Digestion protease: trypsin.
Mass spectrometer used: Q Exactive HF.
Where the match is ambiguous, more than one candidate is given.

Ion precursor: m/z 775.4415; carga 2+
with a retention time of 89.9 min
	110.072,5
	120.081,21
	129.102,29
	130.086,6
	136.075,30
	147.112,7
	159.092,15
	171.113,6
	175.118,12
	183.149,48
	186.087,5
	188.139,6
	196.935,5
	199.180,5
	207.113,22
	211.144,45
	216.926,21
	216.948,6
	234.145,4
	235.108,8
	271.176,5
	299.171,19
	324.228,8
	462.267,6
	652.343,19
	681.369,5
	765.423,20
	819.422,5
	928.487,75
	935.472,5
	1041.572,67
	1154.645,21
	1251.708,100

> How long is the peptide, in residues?
13 residues long.

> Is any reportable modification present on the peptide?
No, none to report.

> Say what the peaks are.
ion	m/z
imm(Y)	136.075
b2	171.113
y1	175.118
internal PI-28	183.149
internal GQ	186.087
internal PI	211.144
a3	271.176
b3	299.171
internal PII	324.228
y5	652.343
y6	765.423
y7	928.487
y8	1041.572
y9	1154.645
y10	1251.708

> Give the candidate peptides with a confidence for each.
IGQPIIYINSLYR 0.99

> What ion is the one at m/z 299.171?
The identity of the m/z 299.171 peak is b3: the first 3 residues (IGQ), charge 1+.

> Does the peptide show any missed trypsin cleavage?
No.

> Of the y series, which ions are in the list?
y1, y5, y6, y7, y8, y9 and y10.